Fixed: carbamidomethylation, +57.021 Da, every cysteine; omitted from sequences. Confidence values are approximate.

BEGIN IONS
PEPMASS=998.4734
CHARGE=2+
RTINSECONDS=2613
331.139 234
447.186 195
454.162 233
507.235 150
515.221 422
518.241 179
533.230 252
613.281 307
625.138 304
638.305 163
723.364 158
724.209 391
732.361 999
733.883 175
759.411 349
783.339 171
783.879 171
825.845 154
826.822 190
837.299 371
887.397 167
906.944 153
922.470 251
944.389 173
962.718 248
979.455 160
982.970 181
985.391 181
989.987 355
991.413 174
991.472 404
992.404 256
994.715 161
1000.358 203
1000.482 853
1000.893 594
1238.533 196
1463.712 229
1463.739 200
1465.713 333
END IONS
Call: CAVTTPPPSYYPYPNLR [0.80]
Observed mass: 1994.932 Da
Peak labels: b3 = 331.139, b5-H2O = 515.221, b5 = 533.230, y12-H2O(2+) = 723.364, y12(2+) = 732.361, y6 = 759.411, y7 = 922.470, y12 = 1463.739

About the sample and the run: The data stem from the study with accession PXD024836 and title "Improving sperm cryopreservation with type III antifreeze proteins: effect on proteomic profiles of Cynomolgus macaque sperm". Conditions of this sample: organism: Macaca fascicularis; material: sperm. The peptides come from proteins digested with trypsin. The mass spectrometer used for acquisition was timsTOF Pro.